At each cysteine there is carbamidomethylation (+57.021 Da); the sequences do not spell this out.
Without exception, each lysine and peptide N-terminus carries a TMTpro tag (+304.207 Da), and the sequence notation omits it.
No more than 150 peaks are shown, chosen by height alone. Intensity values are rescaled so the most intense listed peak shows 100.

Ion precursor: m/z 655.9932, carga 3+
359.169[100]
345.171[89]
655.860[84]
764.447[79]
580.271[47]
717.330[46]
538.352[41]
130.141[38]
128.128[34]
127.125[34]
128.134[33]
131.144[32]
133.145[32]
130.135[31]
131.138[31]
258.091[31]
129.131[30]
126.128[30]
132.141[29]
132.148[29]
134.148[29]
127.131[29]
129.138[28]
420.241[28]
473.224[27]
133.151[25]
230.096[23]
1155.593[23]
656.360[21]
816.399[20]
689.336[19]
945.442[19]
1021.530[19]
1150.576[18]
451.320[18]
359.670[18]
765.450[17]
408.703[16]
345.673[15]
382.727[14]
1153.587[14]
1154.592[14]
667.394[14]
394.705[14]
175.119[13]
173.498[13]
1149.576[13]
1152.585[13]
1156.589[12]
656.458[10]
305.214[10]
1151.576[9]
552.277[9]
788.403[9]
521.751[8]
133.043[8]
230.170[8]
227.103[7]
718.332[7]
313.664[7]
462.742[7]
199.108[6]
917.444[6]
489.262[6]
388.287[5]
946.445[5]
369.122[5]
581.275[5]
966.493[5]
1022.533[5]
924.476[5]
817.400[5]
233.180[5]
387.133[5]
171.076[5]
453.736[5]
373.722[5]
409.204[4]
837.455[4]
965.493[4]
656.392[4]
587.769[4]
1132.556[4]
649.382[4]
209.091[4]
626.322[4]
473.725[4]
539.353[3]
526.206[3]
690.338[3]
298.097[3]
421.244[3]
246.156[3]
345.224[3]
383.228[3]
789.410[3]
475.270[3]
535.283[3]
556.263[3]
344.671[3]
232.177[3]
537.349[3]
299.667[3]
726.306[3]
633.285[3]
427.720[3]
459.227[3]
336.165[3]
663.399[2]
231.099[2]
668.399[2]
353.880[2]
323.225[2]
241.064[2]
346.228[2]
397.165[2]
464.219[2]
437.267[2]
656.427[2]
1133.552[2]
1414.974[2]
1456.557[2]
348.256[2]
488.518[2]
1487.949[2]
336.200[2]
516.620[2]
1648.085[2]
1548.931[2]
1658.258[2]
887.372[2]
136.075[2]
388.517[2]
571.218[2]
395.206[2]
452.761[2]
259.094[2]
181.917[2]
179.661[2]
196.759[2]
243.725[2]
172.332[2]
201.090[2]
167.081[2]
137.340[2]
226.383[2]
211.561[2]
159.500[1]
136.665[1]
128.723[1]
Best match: DCHVEPCPESK
Match confidence: near certain
Formula: C70[13C]14H134N18[15N]4O27S2
Explained intensity: 73%
Cleavages seen: 10 of 10
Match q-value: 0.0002
Measured neutral mass: 1964.958 Da
Residues whose order the peaks leave open: none
Fragment matches: b3 2+ at 359.169 | y4 at 764.447 | b2 at 580.271 | b3 at 717.330 | y2 at 538.352 | reporter at 130.141 | reporter at 128.128 | reporter at 127.125 | reporter at 128.134 | reporter at 131.144 | reporter at 133.145 | reporter at 130.135 | reporter at 131.138 | PC internal at 258.091 | reporter at 129.131 | reporter at 126.128 | reporter at 132.141 | reporter at 132.148 | reporter at 134.148 | reporter at 127.131 | reporter at 129.138 | b1 at 420.241 | b5 2+ at 473.224 | reporter at 133.151 | PC-CO internal at 230.096 | b4 at 816.399 | a3 at 689.336 | b5 at 945.442 | y6 at 1021.530 | y7 at 1150.576 | y1 at 451.320 | b3 2+ isotope at 359.670 | y4 isotope at 765.450 | b4 2+ at 408.703 | y4 2+ at 382.727 | y7 3rd isotope at 1153.587 | y3 at 667.394 | y7 2nd isotope at 1152.585 | tag ion at 305.214 | y7 isotope at 1151.576 | a2 at 552.277 | a4 at 788.403 | b6 2+ at 521.751 | imm. C(cam) at 133.043 | EP internal at 227.103 | b3 isotope at 718.332 | y5 2+ at 462.742 | EP-CO internal at 199.108 | a5 at 917.444 | b5 isotope at 946.445 | EPC-H2O internal at 369.122 | b2 isotope at 581.275 | y6 isotope at 1022.533 | y5 at 924.476 | b4 isotope at 817.400 | EPC internal at 387.133 | y5-H2O 2+ at 453.736 | y4-H2O 2+ at 373.722 | b4 2+ isotope at 409.204 | y7-H2O at 1132.556 | y3-H2O at 649.382 | EP-H2O internal at 209.091 | b5 2+ isotope at 473.725 | y2 isotope at 539.353 | CHVE internal at 526.206 | a3 isotope at 690.338 | CH internal at 298.097 | b1 isotope at 421.244 | y4 2+ isotope at 383.228 | a4 isotope at 789.410 | PC-CO internal isotope at 231.099 | y3 isotope at 668.399 | CHV internal at 397.165 | b5-H2O 2+ at 464.219 | y7-H2O isotope at 1133.552 | PCPES internal at 571.218 | PC internal isotope at 259.094

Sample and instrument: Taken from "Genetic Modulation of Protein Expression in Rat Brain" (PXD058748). Taxonomy: Rattus norvegicus. Conditions of this sample: material: whole brain. The proteins underwent trypsin digestion. Instrument = Orbitrap Fusion; fragmentation = HCD.